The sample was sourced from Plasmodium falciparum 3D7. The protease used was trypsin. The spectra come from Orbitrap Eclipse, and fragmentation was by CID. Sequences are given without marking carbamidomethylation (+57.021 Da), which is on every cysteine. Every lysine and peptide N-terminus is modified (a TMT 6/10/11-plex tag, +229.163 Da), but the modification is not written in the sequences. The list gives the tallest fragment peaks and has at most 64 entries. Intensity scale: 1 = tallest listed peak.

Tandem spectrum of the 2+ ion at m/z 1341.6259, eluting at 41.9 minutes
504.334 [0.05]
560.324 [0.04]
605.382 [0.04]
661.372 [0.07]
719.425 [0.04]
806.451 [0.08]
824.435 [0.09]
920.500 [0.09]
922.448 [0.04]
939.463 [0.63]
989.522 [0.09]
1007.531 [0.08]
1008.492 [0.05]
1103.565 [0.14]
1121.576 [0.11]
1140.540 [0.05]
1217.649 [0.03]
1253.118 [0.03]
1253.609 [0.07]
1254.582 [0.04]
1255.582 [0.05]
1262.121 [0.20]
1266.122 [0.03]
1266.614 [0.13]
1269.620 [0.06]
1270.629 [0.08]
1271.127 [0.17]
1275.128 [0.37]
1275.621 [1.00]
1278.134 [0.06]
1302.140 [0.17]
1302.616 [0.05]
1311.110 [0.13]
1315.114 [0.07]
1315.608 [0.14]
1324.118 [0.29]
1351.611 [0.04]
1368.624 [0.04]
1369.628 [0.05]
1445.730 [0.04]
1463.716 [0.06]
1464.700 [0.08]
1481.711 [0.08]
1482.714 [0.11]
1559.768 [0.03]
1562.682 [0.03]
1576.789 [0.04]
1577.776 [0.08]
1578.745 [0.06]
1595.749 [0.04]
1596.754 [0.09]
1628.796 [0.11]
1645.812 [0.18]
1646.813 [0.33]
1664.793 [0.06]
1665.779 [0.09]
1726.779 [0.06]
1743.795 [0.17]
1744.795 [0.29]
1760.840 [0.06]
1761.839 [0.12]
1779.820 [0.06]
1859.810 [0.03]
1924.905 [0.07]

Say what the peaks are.
504.334 = y(2) +QK, 605.382 = y(3) +T, 719.425 = y(4) +N, 806.451 = y(5) +S, 920.500 = y(6) +N, 1743.795 = y(13), 560.324 = b(3) +QTT, 661.372 = b(4) +T, 824.435 = b(5) +Y, 939.463 = b(6) +D, 1140.540 = b(8) +SN, 1254.582 = b(9) +N, 1368.624 = b(10) +N, 1481.711 = b(11) +I, 1595.749 = b(12) +N, 989.522 = y(7)-H3PO4, 1103.565 = y(8)-H3PO4, 1645.812 = y(13)-H3PO4, 1760.840 = y(14)-H3PO4, 1008.492 = b(7)-H2O, 1255.582 = b(9) 13C, 1369.628 = b(10) 13C, 1482.714 = b(11) 13C, 1646.813 = y(13)-H3PO4 13C, 1744.795 = y(13) 13C

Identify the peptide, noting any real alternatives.
QTTTYDSNNNINS(ph)NSNTQK (confident)

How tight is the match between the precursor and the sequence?
That is an error of +1.4 ppm, since the calculated m/z is 1341.6241.